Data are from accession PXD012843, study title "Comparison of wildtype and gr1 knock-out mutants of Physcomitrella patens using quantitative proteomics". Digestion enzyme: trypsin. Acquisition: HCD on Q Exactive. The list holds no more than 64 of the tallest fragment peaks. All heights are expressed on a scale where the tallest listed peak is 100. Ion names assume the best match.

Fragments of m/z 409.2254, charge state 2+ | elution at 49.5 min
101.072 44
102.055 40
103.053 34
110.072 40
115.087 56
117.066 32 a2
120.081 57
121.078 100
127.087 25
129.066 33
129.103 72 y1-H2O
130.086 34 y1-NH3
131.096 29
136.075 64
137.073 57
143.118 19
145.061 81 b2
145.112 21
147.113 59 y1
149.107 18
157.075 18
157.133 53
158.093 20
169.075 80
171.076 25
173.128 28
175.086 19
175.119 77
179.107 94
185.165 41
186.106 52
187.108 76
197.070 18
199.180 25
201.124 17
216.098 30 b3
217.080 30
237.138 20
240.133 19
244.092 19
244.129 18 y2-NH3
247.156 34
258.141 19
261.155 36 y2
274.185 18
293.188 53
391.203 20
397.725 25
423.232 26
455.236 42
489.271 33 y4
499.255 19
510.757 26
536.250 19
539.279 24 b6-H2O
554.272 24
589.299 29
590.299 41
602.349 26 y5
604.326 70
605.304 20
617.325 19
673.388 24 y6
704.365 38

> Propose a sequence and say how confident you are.
SGAIDLNK (prob. 95%)

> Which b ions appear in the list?
b2 and b3.

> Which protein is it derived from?
cysteine--tRNA ligase (LOC112286467, A0A2K1K2D9), residues 105 to 112.

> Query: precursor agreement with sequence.
The theoretical m/z is 409.2243, which gives an error of +2.6 ppm.

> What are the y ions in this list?
y1, y2, y4, y5 and y6.